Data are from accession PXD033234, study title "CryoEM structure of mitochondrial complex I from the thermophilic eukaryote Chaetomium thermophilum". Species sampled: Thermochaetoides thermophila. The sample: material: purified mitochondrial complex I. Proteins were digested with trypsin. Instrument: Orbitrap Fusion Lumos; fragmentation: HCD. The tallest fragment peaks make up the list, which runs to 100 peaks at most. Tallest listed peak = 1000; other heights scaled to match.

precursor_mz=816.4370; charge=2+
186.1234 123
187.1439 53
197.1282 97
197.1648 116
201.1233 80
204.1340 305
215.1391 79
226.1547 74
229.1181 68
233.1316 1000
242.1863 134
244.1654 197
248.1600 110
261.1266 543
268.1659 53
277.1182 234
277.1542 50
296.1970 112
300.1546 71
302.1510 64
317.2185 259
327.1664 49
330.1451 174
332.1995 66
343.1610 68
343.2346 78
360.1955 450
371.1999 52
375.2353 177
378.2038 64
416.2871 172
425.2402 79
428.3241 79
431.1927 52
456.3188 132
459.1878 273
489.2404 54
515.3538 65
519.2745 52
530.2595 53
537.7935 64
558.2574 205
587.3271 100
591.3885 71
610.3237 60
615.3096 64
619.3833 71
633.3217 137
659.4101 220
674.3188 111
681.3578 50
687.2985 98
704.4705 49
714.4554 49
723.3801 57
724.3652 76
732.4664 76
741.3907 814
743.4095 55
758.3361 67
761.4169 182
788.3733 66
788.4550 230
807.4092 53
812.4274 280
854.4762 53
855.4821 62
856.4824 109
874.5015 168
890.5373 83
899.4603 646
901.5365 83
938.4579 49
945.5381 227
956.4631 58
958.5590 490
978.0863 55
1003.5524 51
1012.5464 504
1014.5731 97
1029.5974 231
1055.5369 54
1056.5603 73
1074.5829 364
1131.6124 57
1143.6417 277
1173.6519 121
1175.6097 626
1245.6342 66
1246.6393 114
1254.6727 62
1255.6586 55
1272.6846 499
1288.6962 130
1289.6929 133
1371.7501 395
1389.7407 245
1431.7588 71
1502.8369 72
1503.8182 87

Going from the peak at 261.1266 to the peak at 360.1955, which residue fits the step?
Gap of 99.0689 observed, consistent with residue mass 99.0684 for valine (V).

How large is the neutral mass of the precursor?
(m/z − 1.00728) × 2 = 1630.859 Da.

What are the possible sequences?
{"M(ox)IVENAGLEGSVVIGK": "99%"}

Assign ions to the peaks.
y2-H2O = 186.1234, b2-CH4SO = 197.1282, y2 = 204.1340, a2 = 233.1316, b2 = 261.1266, b3-CH4SO = 296.1970, int. GLE = 300.1546, y3 = 317.2185, a3 = 332.1995, int. VEN = 343.1610, b3 = 360.1955, y4 = 416.2871, b4-CH4SO = 425.2402, b4 = 489.2404, y5 = 515.3538, b6-CH4SO = 610.3237, y7 = 659.4101, b6 = 674.3188, y8 = 788.4550, y9 = 901.5365, y10 = 958.5590, y11 = 1029.5974, y12 = 1143.6417, y13-H2O = 1254.6727, y13-NH3 = 1255.6586, y13 = 1272.6846, y14 = 1371.7501

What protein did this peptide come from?
Mitochondrial heat shock protein 60-like protein (CTHT_0006080, G0RYB3, Chaetomium thermophilum), residues 481 to 496.

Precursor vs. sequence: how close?
Computed m/z 816.4373, giving -0.3 ppm error.

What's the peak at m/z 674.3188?
The peak at m/z 674.3188 is assigned to b6, which represents the first 6 residues (MIVENA), charge 1+.

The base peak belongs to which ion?
m/z 233.1316: a2, the first 2 residues (MI), charge 1+, minus CO.